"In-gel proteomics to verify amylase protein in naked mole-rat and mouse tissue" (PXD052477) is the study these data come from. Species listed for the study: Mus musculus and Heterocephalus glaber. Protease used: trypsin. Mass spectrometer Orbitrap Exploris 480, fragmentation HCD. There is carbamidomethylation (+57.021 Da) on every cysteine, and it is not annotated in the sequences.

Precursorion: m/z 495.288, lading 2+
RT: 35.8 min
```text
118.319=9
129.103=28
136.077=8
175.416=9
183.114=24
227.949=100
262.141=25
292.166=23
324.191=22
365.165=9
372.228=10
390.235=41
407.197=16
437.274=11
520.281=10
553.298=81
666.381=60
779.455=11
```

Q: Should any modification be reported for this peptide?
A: Yes, cyclisation to pyroglutamate on the N-terminus.

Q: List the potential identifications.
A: [Gln->pyro-Glu]-QVLLYKDK
Match probability: 99%
Alternative assignments: n/a

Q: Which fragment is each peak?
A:
129.103	y1-H2O
136.077	imm Y
183.114	a2
262.141	y2
292.166	internal YK
324.191	b3
372.228	y3-H2O
390.235	y3
437.274	b4
553.298	y4
666.381	y5
779.455	y6

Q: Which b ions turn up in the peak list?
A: b3 and b4.

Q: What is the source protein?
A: Beta-2-glycoprotein 1 (GW7_04199, G5BGY7, Heterocephalus glaber), residues 343 to 350; it is shared, with other genes numbering 1.